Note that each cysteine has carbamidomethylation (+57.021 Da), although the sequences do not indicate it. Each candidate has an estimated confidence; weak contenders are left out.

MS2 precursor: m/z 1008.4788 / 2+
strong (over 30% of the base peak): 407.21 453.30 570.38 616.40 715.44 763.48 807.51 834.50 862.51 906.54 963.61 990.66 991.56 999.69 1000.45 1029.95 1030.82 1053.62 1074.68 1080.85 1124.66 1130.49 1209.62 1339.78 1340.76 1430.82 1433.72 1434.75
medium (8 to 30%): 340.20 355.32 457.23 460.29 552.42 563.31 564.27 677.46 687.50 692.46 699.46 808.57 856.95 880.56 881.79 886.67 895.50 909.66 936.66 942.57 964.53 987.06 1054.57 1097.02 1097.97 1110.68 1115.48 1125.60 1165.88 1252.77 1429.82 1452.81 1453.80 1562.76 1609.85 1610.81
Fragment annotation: 407.21 [y3 +TMR]; 563.31 [y5 +GV]; 692.46 [y6 +E]; 807.51 [y7 +D]; 906.54 [y8 +V]; 1053.62 [y9 +F]; 1124.66 [y10 +A]; 1252.77 [y11 +Q]; 1339.78 [y12 +S]; 1452.81 [y13 +I]; 677.46 [b6]; 963.61 [b9 +SQA]; 1110.68 [b10 +F]; 1209.62 [b11 +V]; 1453.80 [b13 +DE]; 1609.85 [b15 +GV]; 999.69 [precursor-18^2]; 808.57 [y7 isotope]; 964.53 [b9 isotope]; 1054.57 [y9 isotope]; 1125.60 [y10 isotope]; 1340.76 [y12 isotope]; 1610.81 [b15 isotope]
Interpretation: GDDLYISQAFVDEGVTMR
Certainty: 99%
Next best: none in contention
Modifications: none | Chemical formula: C87H134N22O31S | Monoisotopic mass: 2014.9306 Da | Precursor error: +6.2 ppm | Share of listed intensity explained: 39% | Species: Cutibacterium granulosum | Neutral mass: 2014.943 Da

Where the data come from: Material from Cutibacterium granulosum DSM 20700 was analysed. The proteins were cleaved with trypsin. These are CID spectra acquired on Orbitrap Fusion Lumos. Expect fragment mass errors of up to 0.5 m/z.